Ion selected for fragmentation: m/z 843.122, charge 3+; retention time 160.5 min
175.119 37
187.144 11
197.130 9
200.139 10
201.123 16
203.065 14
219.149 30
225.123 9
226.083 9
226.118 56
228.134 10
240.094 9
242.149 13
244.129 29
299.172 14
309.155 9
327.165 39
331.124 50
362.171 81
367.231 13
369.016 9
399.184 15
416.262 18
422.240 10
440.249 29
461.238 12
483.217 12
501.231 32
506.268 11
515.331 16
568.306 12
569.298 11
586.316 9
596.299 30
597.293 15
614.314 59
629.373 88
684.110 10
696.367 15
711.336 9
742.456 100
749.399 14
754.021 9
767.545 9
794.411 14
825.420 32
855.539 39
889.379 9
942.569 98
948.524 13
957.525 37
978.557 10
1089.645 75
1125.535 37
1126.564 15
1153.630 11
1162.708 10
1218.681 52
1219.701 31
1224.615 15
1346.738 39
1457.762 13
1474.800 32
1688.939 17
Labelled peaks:
- y1, 175.119
- internal IN-CO, 200.139
- internal SL, 201.123
- b2, 203.065
- internal PQ, 226.118
- internal IN, 228.134
- internal QL, 242.149
- internal QLG, 299.172
- internal PQT-H2O, 309.155
- internal PQT, 327.165
- b3, 331.124
- y3, 416.262
- internal LPQT, 440.249
- b5-H2O, 483.217
- b5, 501.231
- y4, 515.331
- internal PQTLQ, 568.306
- a6, 586.316
- b6-H2O, 596.299
- b6-NH3, 597.293
- b6, 614.314
- y5, 629.373
- internal PQTLQQ, 696.367
- y6, 742.456
- y7, 855.539
- y8, 942.569
- y16-H2O++, 948.524
- y16++, 957.525
- y9, 1089.645
- y10, 1218.681
- y11, 1346.738
- y12-NH3, 1457.762
- y12, 1474.800
- y14, 1688.939
Interpretation: SDQLGLPQTLQQEFSLINVQIR (firm, 99%)
PTMs: none; Molecular formula: C111H183N31O36; Calculated monoisotopic mass: 2526.3442 Da; Cleavages seen: 16 of 21; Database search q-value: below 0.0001; Species: Mus musculus
Likely also present: VFDVVNFDMINMLK (2+), giving b3 362.171, b4 461.238, y6 749.399, y9 1125.535, y10 1224.615

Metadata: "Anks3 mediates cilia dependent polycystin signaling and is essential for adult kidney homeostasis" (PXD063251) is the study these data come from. The sample was prepared from Mus musculus. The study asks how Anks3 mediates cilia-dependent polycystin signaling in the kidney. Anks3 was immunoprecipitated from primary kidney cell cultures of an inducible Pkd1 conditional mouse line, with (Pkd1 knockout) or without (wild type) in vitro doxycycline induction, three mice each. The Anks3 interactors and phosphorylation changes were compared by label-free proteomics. Recorded for this sample: strain: Pkd1 flox/flox; Pax8rtTA; TetOCre; material: primary kidney cell culture; extract: anti-Anks3 immunoprecipitate, 75 kDa gel band. Peptides were produced with trypsin as the protease. Instrument | Q Exactive Plus.